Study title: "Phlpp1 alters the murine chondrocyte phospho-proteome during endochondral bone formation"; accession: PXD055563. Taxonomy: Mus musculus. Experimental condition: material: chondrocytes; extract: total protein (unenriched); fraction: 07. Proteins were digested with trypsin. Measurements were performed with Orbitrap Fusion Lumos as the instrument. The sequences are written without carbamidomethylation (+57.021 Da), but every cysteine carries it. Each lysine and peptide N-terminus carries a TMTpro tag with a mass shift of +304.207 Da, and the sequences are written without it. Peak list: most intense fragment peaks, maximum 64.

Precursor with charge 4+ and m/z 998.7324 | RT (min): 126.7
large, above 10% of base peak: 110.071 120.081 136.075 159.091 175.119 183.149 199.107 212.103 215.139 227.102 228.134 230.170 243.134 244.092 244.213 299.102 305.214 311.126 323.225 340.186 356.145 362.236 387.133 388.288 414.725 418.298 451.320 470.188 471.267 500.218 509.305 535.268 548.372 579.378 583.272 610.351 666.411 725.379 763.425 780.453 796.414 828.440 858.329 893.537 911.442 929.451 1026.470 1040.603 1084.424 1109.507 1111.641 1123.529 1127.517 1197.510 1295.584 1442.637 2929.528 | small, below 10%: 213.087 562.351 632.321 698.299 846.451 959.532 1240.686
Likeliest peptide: GFTDADN[+0.9840]TWEPEENLDCPELIEAFLNSQK (confidence 99%)
Modified residues: deamidation on N7; Chemical formula: C163[13C]14H265N37[15N]4O61S; Error: +1.0 ppm; Matched intensity: 72%; Backbone bonds with an ion: 17 of 28
Assignments:
| m/z | ion |
|---|---|
| 120.081 | Imm-F |
| 159.091 | Imm-W |
| 199.107 | internal EP-CO |
| 215.139 | internal EL-CO |
| 227.102 | internal EP |
| 228.134 | internal NL |
| 243.134 | internal EL |
| 244.092 | internal EN |
| 305.214 | cleaved tag |
| 340.186 | internal PEL |
| 356.145 | internal EPE |
| 362.236 | b1 |
| 387.133 | internal CPE |
| 451.320 | y1 |
| 470.188 | internal PEEN |
| 500.218 | internal CPEL |
| 509.305 | b2 |
| 562.351 | y2-NH3 |
| 579.378 | y2 |
| 583.272 | internal PEENL |
| 610.351 | b3 |
| 666.411 | y3 |
| 698.299 | internal PEENLD |
| 725.379 | b4 |
| 763.425 | y4-NH3 |
| 780.453 | y4 |
| 796.414 | b5 |
| 893.537 | y5 |
| 911.442 | b6 |
| 1026.470 | b7 |
| 1040.603 | y6 |
| 1109.507 | b8-H2O |
| 1111.641 | y7 |
| 1127.517 | b8 |
| 1240.686 | y8 |
| 1295.584 | b9-H2O |
| 1442.637 | b10 |